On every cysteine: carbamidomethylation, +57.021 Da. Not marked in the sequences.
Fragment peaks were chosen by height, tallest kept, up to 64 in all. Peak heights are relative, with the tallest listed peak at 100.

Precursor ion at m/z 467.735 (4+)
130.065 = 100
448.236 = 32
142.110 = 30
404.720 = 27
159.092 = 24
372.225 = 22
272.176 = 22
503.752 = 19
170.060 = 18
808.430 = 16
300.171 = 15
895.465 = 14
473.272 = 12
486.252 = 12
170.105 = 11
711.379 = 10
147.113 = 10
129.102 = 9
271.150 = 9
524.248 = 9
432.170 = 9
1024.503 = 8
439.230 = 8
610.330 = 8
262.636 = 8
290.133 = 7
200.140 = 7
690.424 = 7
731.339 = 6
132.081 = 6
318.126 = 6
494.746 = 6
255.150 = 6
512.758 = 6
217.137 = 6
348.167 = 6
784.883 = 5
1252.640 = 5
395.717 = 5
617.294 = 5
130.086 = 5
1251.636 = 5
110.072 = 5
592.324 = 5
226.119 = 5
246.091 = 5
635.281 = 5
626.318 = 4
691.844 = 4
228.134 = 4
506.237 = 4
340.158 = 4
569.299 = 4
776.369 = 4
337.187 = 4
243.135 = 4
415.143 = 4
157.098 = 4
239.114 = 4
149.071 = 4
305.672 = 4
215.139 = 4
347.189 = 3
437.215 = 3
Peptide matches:
1. WIWMNLESPTHTPQK: 0.99
Theoretical neutral mass: 1866.9087 Da
Intensity explained: 61%
Cleavages seen: 12 of 14
Protein match: 4-galactosyl-N-acetylglucosaminide 3-alpha-L-fucosyltransferase 9 (FUT9, Q9Y231)
Position in protein: 131-145
Species: Homo sapiens
Labelled peaks:
448.24 → y8^2
404.72 → y7^2
159.09 → Imm-W
372.23 → y3
272.18 → a2
503.75 → y9-18^2
808.43 → y7
300.17 → b2
895.47 → y8
473.27 → y4
486.25 → b3
711.38 → y6
147.11 → y1
129.10 → y1-18
432.17 → int WMN
1024.50 → y9
439.23 → y8-18^2
610.33 → y5
290.13 → int WM-28
731.34 → b5
318.13 → int WM
512.76 → y9^2
784.88 → y13^2
1252.64 → y11 isotope
395.72 → y7-18^2
617.29 → b4
130.09 → y1-17
1251.64 → y11
110.07 → Imm-H
592.32 → y5-18
226.12 → int PQ
246.09 → int MN
626.32 → y11^2
691.84 → y12^2
228.13 → y4-18^2
569.30 → y10^2
776.37 → y13-17^2
243.14 → int LE
239.11 → int TH
305.67 → y5^2
215.14 → int LE-28
347.19 → y6-18^2
437.22 → int PTHT

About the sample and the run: Organism(s): Homo sapiens. The enzyme used for digestion was trypsin. The peptide ions were fragmented by HCD.